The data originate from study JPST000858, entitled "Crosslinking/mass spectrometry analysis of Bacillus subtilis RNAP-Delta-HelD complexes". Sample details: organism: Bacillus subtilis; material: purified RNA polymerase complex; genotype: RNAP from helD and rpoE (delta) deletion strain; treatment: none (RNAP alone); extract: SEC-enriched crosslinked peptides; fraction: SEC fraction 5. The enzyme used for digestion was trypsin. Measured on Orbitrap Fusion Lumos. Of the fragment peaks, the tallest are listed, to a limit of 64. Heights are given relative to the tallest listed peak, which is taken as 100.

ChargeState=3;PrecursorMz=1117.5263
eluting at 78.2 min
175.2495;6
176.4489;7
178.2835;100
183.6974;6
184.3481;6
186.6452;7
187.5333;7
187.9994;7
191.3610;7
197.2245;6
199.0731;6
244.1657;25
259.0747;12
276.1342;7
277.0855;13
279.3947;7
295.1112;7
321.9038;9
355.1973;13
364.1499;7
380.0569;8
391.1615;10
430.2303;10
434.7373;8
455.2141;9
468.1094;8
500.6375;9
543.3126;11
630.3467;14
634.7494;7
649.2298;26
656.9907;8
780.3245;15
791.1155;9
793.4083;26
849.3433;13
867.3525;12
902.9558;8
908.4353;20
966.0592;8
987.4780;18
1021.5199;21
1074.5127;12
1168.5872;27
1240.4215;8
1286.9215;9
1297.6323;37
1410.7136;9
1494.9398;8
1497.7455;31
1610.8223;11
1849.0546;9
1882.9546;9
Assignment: EM[Oxidation]FQDISPIEDFTGNLSLEFIDYSLGEPK, very strong, 99%
Formula: C151H224N32O52S | Calculated monoisotopic mass: 3349.5588 Da | Precursor mass error: -0.5 ppm | Backbone bonds with an ion: 17 of 28 | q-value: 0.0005
Peak labels: y2+ 244.17; b2-H2O+ 259.07; internal FQ 276.13; b2+ 277.09; internal M[Oxidation]F 295.11; y3-H2O+ 355.20; internal DFT 364.15; internal FQD 391.16; y4+ 430.23; internal PIED 455.21; y5+ 543.31; y6+ 630.35; b5-H2O+ 649.23; b6+ 780.32; y7+ 793.41; b7-H2O+ 849.34; b7+ 867.35; y8+ 908.44; y9+ 1021.52; y28+++ 1074.51; y10+ 1168.59; y11+ 1297.63; y12+ 1410.71; y13+ 1497.75; y14+ 1610.82; y17+ 1882.95